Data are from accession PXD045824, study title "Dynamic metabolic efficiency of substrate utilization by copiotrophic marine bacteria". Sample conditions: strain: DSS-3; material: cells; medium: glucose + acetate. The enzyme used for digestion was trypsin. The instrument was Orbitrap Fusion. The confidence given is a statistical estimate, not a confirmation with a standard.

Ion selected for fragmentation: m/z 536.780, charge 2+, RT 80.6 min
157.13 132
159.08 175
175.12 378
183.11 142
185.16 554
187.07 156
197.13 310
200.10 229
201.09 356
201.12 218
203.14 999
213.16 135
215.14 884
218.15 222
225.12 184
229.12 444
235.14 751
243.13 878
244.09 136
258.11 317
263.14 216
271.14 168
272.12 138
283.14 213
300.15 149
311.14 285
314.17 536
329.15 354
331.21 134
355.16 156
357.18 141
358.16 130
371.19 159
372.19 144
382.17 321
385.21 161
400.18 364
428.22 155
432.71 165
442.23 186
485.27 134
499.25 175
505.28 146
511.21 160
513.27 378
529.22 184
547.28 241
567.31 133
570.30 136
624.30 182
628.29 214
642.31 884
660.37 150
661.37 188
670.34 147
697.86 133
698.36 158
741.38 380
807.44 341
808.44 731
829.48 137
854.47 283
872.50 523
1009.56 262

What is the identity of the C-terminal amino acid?
The residue is alanine (A).

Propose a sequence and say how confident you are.
LEAAGAEVELA (prob. 99%)

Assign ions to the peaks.
203.14 -> y2 | 215.14 -> a2 | 642.31 -> b7 | 243.13 -> b2 | 314.17 -> b3 | 741.38 -> b8 | 513.27 -> b6 | 329.15 -> internal EAAG | 258.11 -> internal GAE | 200.10 -> internal AAG | 442.23 -> b5 | 225.12 -> b2-18 | 624.30 -> b7-18 | 271.14 -> internal AAGA | 385.21 -> b4 | 300.15 -> internal AEV | 670.34 -> y7-18 | 357.18 -> internal GAEV | 272.12 -> internal EAA | 485.27 -> a6 | 358.16 -> internal EVE
Another precursor seems to contribute: YVFLSEGVR, charge 2, m/z 535.29; its peaks: 175.12 -> y1 | 263.14 -> b2 | 331.21 -> y3 | 547.28 -> y5 | 660.37 -> y6 | 807.44 -> y7